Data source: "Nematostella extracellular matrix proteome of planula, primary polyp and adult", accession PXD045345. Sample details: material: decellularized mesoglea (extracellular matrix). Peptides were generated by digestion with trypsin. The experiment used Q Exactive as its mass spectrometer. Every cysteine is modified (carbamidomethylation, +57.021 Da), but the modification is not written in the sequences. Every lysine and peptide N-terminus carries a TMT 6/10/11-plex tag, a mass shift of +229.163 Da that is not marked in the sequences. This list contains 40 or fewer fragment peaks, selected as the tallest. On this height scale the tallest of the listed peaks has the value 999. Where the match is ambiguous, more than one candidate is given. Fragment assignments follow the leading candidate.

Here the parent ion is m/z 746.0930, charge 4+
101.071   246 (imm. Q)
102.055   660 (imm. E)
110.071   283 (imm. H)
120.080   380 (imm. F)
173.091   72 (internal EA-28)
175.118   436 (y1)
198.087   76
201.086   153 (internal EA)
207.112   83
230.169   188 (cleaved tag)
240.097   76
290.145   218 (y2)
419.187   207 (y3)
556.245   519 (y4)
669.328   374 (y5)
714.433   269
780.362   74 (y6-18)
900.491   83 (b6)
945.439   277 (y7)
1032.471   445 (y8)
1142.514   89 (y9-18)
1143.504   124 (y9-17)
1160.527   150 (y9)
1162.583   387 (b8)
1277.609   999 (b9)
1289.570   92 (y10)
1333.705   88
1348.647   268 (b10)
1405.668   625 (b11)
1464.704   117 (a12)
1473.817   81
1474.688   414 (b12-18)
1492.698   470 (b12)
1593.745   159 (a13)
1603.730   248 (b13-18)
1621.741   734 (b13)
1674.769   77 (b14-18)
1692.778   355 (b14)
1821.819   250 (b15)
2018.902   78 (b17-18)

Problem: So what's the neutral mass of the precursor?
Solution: Multiplying (m/z − 1.00728) by 4 gives a neutral mass of 2980.343 Da.

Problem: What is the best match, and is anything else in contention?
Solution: {"NRPAMTFDDAGSEAEQSFELHEDR": "very strong, 98%"}

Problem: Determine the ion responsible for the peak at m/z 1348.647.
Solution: m/z 1348.647 is due to b10, that is, the first 10 residues (NRPAMTFDDA), charge 1+.

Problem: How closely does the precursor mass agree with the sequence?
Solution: That is an error of -1.0 ppm, since the calculated m/z is 746.0938.

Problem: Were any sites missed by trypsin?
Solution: No site was missed.